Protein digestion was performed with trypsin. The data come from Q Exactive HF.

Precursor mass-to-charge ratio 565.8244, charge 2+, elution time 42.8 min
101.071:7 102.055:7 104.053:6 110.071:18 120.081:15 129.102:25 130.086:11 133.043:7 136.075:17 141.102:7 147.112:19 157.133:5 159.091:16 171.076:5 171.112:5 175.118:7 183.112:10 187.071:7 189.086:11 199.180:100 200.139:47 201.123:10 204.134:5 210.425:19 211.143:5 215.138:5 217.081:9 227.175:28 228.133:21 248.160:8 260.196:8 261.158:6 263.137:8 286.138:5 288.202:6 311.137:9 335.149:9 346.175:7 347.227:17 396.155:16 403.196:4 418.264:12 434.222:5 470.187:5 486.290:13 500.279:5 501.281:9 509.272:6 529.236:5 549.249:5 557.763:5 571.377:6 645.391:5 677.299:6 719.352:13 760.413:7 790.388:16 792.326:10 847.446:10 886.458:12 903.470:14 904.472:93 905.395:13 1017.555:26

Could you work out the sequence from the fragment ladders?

Precursor record: m/z 565.8244 | charge 2+ | neutral mass 1129.634 Da.

y-ion series, C-terminus onward, starting at 19.018 (water plus a proton):
y1 147.112: +128.094 = K
y2 260.196: +113.084 = L/I
y3 347.227: +87.031 = S
y4 418.264: +71.037 = A
y6 645.391: +227.127 = a gap consistent with A + R, or L/I + N, or Q + V
y7 760.413: +115.022 = D
y8 847.446: +87.033 = S
y9 904.472: +57.026 = G
y10 1017.555: +113.083 = L/I
What is left from the last y ion to MH+: 113.09 = L/I

These singly charged ions give only part of the sequence: LLGSD[227.127]ASLK. Leu and Ile weigh the same, so both are written L.

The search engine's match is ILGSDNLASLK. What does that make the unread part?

227.127 Da is NL, whose residues add up to 227.127.
The whole peptide comes to 1129.634 Da, against 1129.634 measured.

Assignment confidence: 99%
Peak identities:
- 129.102: y1-H2O
- 130.086: y1-NH3
- 147.112: y1
- 171.112: int(LG)
- 183.112: int(SL-H2O)
- 199.180: a2
- 200.139: int(NL-CO)
- 201.123: int(SL)
- 227.175: b2
- 228.133: int(NL)
- 260.196: y2
- 347.227: y3
- 418.264: y4
- 500.279: y10-H2O 2+
- 645.391: y6
- 760.413: y7
- 847.446: y8
- 886.458: y9-H2O
- 904.472: y9
- 1017.555: y10